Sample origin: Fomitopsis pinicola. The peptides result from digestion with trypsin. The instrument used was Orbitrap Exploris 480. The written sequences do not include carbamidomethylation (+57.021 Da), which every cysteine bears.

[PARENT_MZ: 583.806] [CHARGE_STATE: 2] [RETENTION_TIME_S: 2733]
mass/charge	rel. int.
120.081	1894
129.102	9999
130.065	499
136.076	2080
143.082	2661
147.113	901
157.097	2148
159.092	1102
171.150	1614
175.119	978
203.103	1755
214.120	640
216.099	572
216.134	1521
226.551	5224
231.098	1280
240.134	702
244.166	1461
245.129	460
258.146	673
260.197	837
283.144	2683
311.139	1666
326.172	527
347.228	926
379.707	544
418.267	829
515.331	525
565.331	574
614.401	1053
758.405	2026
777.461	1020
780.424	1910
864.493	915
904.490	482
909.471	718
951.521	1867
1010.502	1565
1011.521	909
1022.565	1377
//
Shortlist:
* GVTESQFASKL, 99%
Mods: none
Matched intensity: 37%
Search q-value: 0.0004
Neutral mass: 1165.597 Da
Ion assignments:
mz,ion
129.102,a(2)+
157.097,b(2)+
780.424,y(7)+
120.081,imm. F
1010.502,y(9)+
347.228,y(3)+
260.197,y(2)+
418.267,y(4)+
909.471,y(8)+
240.134,b(3)-H2O+
258.146,b(3)+
565.331,y(5)+
Likely also present: AAASSYVQLVR (2+), giving b(2)+ 143.082, y(1)+ 175.119, b(3)+ 214.120, y(4)+ 515.331, y(5)+ 614.401, y(6)+ 777.461, y(7)+ 864.493, y(8)+ 951.521, y(9)+ 1022.565